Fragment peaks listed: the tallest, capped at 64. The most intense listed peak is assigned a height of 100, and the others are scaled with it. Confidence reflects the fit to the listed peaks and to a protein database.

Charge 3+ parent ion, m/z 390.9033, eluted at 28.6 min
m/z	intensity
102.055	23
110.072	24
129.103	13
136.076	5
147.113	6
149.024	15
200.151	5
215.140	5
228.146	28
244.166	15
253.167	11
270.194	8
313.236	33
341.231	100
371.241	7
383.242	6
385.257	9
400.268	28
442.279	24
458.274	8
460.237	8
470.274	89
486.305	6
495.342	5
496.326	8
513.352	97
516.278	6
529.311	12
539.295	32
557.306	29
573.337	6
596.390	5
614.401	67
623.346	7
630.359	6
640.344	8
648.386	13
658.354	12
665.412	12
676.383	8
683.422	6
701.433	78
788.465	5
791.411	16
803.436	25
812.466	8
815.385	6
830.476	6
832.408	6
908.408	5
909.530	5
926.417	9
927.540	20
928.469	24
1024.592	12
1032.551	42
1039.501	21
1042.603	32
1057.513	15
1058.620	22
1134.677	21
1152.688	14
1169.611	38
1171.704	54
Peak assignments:
102.055  imm E
129.103  y1-H2O
147.113  y1
244.166  y2
371.241  a3
442.279  a4
458.274  internal SKKN
470.274  b4
486.305  y4
529.311  a5
539.295  b5-H2O
557.306  b5
614.401  y5
683.422  y6-H2O
701.433  y6
909.530  b8-H2O
927.540  b8
1024.592  b9
Candidates:
* RELASKKNPK: 98%
Modified residues: none; Elemental formula: C50H91N17O15; Mass error: +0.0 ppm; Intensity explained: 35%; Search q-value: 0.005; Protein match: Cystic fibrosis transmembrane conductance regulator (CFTR, P13569); Protein positions: 59-68; Protein's organism: Homo sapiens

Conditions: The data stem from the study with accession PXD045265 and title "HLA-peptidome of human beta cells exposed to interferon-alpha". The biological source of the sample is Homo sapiens. Recorded for this sample: strain: ECN90 beta-cell line; material: pancreatic beta cells; treatment: interferon-alpha; fraction: even HPLC fractions pool. Data were acquired on peptides that had not been treated with a protease. Mass spectrometer: Q Exactive HF.